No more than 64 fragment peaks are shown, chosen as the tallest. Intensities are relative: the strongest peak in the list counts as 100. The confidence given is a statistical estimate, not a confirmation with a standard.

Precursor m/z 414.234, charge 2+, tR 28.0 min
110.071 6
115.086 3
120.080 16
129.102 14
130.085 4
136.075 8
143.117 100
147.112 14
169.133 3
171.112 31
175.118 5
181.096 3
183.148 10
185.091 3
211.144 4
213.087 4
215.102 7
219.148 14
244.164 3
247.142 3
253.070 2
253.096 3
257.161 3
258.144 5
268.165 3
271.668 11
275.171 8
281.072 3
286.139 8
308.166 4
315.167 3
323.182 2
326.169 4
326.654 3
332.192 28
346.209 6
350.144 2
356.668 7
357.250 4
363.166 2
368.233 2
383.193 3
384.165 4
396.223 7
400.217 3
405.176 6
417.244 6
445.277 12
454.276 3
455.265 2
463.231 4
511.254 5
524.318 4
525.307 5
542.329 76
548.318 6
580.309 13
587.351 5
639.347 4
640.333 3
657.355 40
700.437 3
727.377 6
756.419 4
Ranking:
1. AVDPLGQK (very strong, 99%)
Formula: C36H62N10O12 | Calculated monoisotopic mass: 826.4549 Da | Explained intensity: 70% | Bond coverage: 7 of 7 | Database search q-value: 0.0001 | Protein: Polypeptide N-acetylgalactosaminyltransferase 11 (GALNT11, Q8NCW6) | Residues: 581-588 | Organism: Homo sapiens | Order not fixed by the main ion series: none
Peak identities: y1 at 147.112, y2 at 275.171, y3 at 332.192, y4 at 445.277, y5 at 542.329, y5++ at 271.668, y6 at 657.355, y7 at 756.419, b2 at 171.112, b3 at 286.139, b4 at 383.193, y1-H2O at 129.102, y1-NH3 at 130.085, y2-H2O at 257.161, y3-NH3 at 315.167, y5-NH3 at 525.307, y6-H2O at 639.347, y6-NH3 at 640.333, a2 at 143.117, a3 at 258.144, int. PL-CO at 183.148, int. DP-CO at 185.091, int. PL at 211.144, int. DP at 213.087, int. VD at 215.102, int. PLG at 268.165, int. DPL at 326.169, int. PLGQ at 396.223
Apparently also in the isolation window: VFYAAGAK (2+), giving b2 at 247.142, y4 at 346.209, y5 at 417.244, y6 at 580.309, y7 at 727.377

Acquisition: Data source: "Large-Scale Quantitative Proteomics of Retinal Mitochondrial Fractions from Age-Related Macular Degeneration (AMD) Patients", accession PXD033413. The sample was prepared from Homo sapiens. Experimental condition: material: retinal pigment epithelium, organelle-enriched fraction; clinical group: no AMD (Minnesota Grading System stage 1). The peptides come from proteins digested with trypsin. Tandem mass spectra were obtained on Orbitrap Fusion Lumos.